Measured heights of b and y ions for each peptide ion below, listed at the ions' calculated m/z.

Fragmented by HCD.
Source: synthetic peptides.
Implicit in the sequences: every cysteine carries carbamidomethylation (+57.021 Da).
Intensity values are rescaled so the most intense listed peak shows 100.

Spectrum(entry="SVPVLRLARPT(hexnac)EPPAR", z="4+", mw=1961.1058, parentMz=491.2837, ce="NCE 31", peaks={
    175.119: (1, "y1+"),
    187.108: (4, "b2+"),
    440.262: (2, "y4+"),
    527.302: (2, "y12+++"),
    560.325: (4, "y13+++"),
    592.676: (100, "y14+++")
})

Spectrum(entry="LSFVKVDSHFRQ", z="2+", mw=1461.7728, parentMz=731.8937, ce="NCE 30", peaks={
    147.076: (48, "y1+"),
    201.123: (50, "b2+"),
    303.178: (12, "y2+"),
    348.192: (48, "b3+"),
    444.720: (4, "y7++"),
    447.260: (21, "b4+"),
    450.246: (15, "y3+"),
    508.767: (45, "y8++"),
    558.301: (36, "y9++"),
    587.305: (15, "y4+"),
    631.836: (35, "y10++"),
    658.859: (20, "b11++"),
    674.424: (11, "b6+"),
    675.352: (62, "y11++"),
    789.364: (73, "y6+"),
    888.432: (100, "y7+"),
    1013.541: (5, "b9+"),
    1016.527: (91, "y8+"),
    1115.596: (26, "y9+"),
    1262.664: (5, "y10+")
})

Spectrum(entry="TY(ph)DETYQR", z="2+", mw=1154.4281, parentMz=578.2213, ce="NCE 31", peaks={
    175.119: (14, "y1+"),
    303.178: (12, "y2+"),
    345.085: (42, "b2+"),
    460.112: (21, "b3+"),
    466.241: (23, "y3+"),
    567.289: (32, "y4+"),
    589.154: (7, "b4+"),
    690.202: (2, "b5+"),
    696.331: (29, "y5+"),
    811.358: (100, "y6+"),
    1054.388: (30, "y7+")
})

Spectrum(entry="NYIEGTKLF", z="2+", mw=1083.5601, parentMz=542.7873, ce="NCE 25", peaks={
    166.086: (27, "y1+"),
    278.114: (71, "b2+"),
    279.170: (8, "y2+"),
    391.198: (46, "b3+"),
    403.706: (2, "b7++"),
    404.234: (6, "y7++"),
    407.265: (6, "y3+"),
    460.248: (1, "b8++"),
    485.766: (4, "y8++"),
    508.313: (3, "y4+"),
    520.240: (6, "b4+"),
    565.334: (33, "y5+"),
    678.309: (4, "b6+"),
    694.377: (78, "y6+"),
    806.404: (7, "b7+"),
    807.461: (100, "y7+"),
    919.488: (15, "b8+"),
    970.524: (2, "y8+")
})

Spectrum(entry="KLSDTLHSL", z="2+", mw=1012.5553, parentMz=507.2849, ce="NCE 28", peaks={
    110.071: (17, "imm(H)"),
    132.102: (55, "y1+"),
    219.134: (100, "y2+"),
    242.186: (7, "b2+"),
    356.193: (19, "y3+"),
    398.222: (26, "b7++"),
    441.738: (17, "b8++"),
    444.245: (5, "b4+"),
    469.277: (2, "y4+"),
    570.325: (7, "y5+"),
    658.377: (19, "b6+"),
    685.352: (4, "y6+"),
    772.384: (42, "y7+"),
    795.436: (15, "b7+"),
    882.468: (3, "b8+"),
    885.468: (29, "y8+")
})

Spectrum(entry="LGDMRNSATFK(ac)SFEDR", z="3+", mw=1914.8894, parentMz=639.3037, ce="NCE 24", peaks={
    171.113: (3, "b2+"),
    175.119: (5, "y1+"),
    286.140: (4, "b3+"),
    290.146: (7, "y2+"),
    327.148: (2, "y5++"),
    387.682: (2, "b7++"),
    412.201: (15, "y6++"),
    419.188: (9, "y3+"),
    423.200: (6, "b8++"),
    473.724: (8, "b9++"),
    485.735: (22, "y7++"),
    536.259: (12, "y8++"),
    547.258: (4, "b10++"),
    566.257: (23, "y4+"),
    573.281: (2, "b5+"),
    615.293: (1, "y10++"),
    632.311: (17, "b11++"),
    653.289: (100, "y5+"),
    675.827: (6, "b12++"),
    687.324: (2, "b6+"),
    750.365: (2, "y12++"),
    774.356: (3, "b7+"),
    815.886: (7, "y13++"),
    823.394: (45, "y6+"),
    845.393: (20, "b8+"),
    873.399: (11, "y14++"),
    901.910: (25, "y15++"),
    946.441: (22, "b9+"),
    970.463: (20, "y7+"),
    1071.510: (12, "y8+"),
    1093.510: (14, "b10+"),
    1263.615: (3, "b11+")
})

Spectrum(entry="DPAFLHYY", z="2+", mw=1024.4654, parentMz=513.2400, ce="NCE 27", peaks={
    182.081: (13, "y1+"),
    213.087: (62, "b2+"),
    284.124: (70, "b3+"),
    341.171: (6, "b6++"),
    345.145: (26, "y2+"),
    371.682: (2, "y5++"),
    407.200: (4, "y6++"),
    422.703: (5, "b7++"),
    431.193: (14, "b4+"),
    455.727: (100, "y7++"),
    482.203: (44, "y3+"),
    544.277: (8, "b5+"),
    595.287: (50, "y4+"),
    681.336: (18, "b6+"),
    742.356: (68, "y5+"),
    813.393: (77, "y6+"),
    844.399: (6, "b7+"),
    910.446: (4, "y7+")
})

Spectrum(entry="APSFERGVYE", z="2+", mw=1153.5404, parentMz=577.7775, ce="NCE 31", peaks={
    148.060: (16, "y1+"),
    169.097: (15, "b2+"),
    256.129: (6, "b3+"),
    311.124: (23, "y2+"),
    422.719: (4, "b8++"),
    504.251: (3, "b9++"),
    542.259: (49, "y9++"),
    623.315: (5, "y5+"),
    752.357: (14, "y6+"),
    844.431: (22, "b8+"),
    899.426: (33, "y7+"),
    986.458: (100, "y8+"),
    1007.495: (9, "b9+"),
    1083.510: (14, "y9+")
})

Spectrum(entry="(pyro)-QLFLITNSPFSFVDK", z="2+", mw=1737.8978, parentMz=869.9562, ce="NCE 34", peaks={
    147.113: (13, "y1+"),
    225.123: (4, "b2+"),
    262.140: (21, "y2+"),
    361.208: (13, "y3+"),
    372.192: (100, "b3+"),
    485.276: (43, "b4+"),
    508.277: (17, "y4+"),
    595.309: (20, "y5+"),
    598.360: (5, "b5+"),
    699.408: (7, "b6+"),
    742.377: (4, "y6+"),
    839.430: (44, "y7+"),
    926.462: (19, "y8+"),
    1040.505: (19, "y9+"),
    1141.552: (57, "y10+"),
    1254.636: (19, "y11+")
})

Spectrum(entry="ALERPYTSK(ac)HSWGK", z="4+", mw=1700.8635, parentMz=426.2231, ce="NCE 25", peaks={
    147.113: (3, "y1+"),
    185.128: (8, "b2+"),
    204.134: (4, "y2+"),
    307.656: (3, "y5++"),
    390.214: (2, "y3+"),
    436.225: (2, "y7++"),
    463.574: (6, "y11+++"),
    477.246: (6, "y4+"),
    486.749: (2, "y8++"),
    506.588: (100, "y12+++"),
    544.283: (32, "y13+++"),
    614.305: (6, "y5+"),
    616.807: (4, "y10++")
})

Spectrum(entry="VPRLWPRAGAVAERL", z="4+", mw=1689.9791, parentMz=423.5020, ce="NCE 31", peaks={
    132.102: (5, "y1+"),
    244.645: (1, "y4++"),
    288.203: (3, "y2+"),
    417.246: (9, "y3+"),
    466.314: (1, "b4+"),
    488.283: (21, "y4+"),
    498.960: (2, "y13+++"),
    517.306: (5, "b9++"),
    520.304: (15, "y10++"),
    531.311: (100, "y14+++"),
    552.825: (24, "b10++"),
    587.351: (2, "y5+"),
    602.359: (4, "b11++"),
    613.344: (2, "y11++"),
    669.886: (2, "y12++"),
    786.447: (1, "y8+")
})

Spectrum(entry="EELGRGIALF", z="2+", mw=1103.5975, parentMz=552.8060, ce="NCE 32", peaks={
    166.086: (100, "y1+"),
    259.092: (13, "b2+"),
    279.170: (24, "y2+"),
    585.299: (4, "b5+"),
    642.321: (6, "b6+"),
    733.436: (23, "y7+"),
    755.405: (16, "b7+"),
    826.442: (88, "b8+"),
    846.520: (36, "y8+"),
    939.526: (38, "b9+"),
    975.562: (3, "y9+")
})